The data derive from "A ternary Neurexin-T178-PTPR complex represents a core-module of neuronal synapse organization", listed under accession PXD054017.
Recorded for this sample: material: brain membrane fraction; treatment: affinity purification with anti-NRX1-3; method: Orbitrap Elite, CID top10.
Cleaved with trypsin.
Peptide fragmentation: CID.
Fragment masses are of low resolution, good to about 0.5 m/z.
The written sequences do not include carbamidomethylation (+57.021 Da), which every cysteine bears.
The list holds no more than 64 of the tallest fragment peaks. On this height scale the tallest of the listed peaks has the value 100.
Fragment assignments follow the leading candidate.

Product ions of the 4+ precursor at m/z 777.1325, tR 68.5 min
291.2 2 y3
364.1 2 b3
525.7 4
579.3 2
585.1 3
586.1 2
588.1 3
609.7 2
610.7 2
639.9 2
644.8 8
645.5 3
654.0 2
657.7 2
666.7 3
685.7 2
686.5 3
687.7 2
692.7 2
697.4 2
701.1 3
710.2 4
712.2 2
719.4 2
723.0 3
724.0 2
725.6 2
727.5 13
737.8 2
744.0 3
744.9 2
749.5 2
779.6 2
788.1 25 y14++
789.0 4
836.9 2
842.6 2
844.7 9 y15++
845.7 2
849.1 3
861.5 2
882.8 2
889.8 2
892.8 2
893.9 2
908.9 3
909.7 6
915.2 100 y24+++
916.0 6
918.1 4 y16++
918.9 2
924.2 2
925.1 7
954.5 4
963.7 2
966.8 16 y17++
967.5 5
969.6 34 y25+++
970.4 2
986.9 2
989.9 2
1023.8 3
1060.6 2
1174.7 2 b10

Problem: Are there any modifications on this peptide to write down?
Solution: No modification to report.

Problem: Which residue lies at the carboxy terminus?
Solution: The residue is lysine (K).

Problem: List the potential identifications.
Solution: SLYPDRVTQNPFIPTFGDDQCLLHGSK, high

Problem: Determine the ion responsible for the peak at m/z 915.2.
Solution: It is y24+++ at m/z 915.2: the last 24 residues (PDRVTQNPFIPTFGDDQCLLHGSK), charge 3+.

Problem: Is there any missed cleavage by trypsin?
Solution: No cut occurred after R6, so the count is 1.

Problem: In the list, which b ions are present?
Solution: b3 and b10.

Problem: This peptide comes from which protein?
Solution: Glutamate receptor ionotropic, NMDA 2B (Grin2b, Q01097, Mus musculus), residues 1374 to 1400 (shared; other genes: 1).